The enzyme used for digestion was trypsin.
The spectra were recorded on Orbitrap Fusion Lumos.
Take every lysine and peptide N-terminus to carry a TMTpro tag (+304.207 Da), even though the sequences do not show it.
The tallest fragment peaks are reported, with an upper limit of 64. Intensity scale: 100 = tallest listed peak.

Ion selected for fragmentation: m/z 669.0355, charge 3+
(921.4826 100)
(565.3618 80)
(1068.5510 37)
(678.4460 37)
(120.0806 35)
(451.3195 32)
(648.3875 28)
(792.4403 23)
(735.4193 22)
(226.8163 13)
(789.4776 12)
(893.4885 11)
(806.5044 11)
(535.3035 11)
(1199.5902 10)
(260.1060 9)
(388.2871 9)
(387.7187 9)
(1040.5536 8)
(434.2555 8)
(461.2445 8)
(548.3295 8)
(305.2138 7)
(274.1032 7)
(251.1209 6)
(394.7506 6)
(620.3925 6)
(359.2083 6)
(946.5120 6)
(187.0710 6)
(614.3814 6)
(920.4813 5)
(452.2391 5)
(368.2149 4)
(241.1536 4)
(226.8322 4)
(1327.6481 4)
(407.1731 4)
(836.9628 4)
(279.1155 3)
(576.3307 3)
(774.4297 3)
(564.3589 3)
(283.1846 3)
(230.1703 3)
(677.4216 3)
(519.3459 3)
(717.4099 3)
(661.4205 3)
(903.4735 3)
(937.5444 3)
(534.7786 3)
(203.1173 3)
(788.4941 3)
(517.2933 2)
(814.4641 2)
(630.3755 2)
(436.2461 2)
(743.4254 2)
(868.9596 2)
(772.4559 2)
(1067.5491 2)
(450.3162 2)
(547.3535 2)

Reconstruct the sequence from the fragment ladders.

Precursor m/z 669.0355, charge 3+, neutral mass 2004.085 Da.

The y-ion series, read from the C-terminus, with a start of 19.018 (water plus a proton):
y1 451.3195: +432.3017 = K(+304.21)
y2 565.3618: +114.0423 = N
y3 678.4460: +113.0842 = L/I
y4 806.5044: +128.0584 = Q
y5 937.5444: +131.0400 = M
The last y ion falls 1067.55 short of MH+, which corresponds to a gap that this step does not resolve

Beginning at a proton (1.007), read the b ions from the N-terminus:
b1 434.2555: +433.2482 = E with the terminal +304.21
b2 535.3035: +101.0480 = T
b3 648.3875: +113.0840 = L/I
b4 735.4193: +87.0318 = S
b5 792.4403: +57.0210 = G
b6 921.4826: +129.0423 = E
b7 1068.5510: +147.0684 = F
b8 1199.5902: +131.0392 = M
b9 1327.6481: +128.0579 = Q
Going from the last b ion to the whole peptide (MH+ minus water): 659.43 = a gap that this step does not resolve

With a calculated mass of 2004.085 Da, ETLSGEFMQINK is the matched peptide. Note that the steps do not separate L from I.

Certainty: confident, 99%
Annotation: b6 (921.4826), y2 (565.3618), b7 (1068.5510), y3 (678.4460), F immonium (120.0806), y1 (451.3195), b3 (648.3875), b5 (792.4403), b4 (735.4193), y4-17 (789.4776), a6 (893.4885), y4 (806.5044), b2 (535.3035), b8 (1199.5902), int. MQ (260.1060), a7 (1040.5536), b1 (434.2555), y2-17 (548.3295), intact tag (305.2138), int. SGE (274.1032), int. FM-28 (251.1209), a3 (620.3925), int. GE (187.0710), b9 (1327.6481), int. FMQ (407.1731), int. FM (279.1155), b5-18 (774.4297), y2^2 (283.1846), b4-18 (717.4099), y3-17 (661.4205), b6-18 (903.4735), y5 (937.5444), y4-18 (788.4941), b2-18 (517.2933), b3-18 (630.3755), y2-18 (547.3535)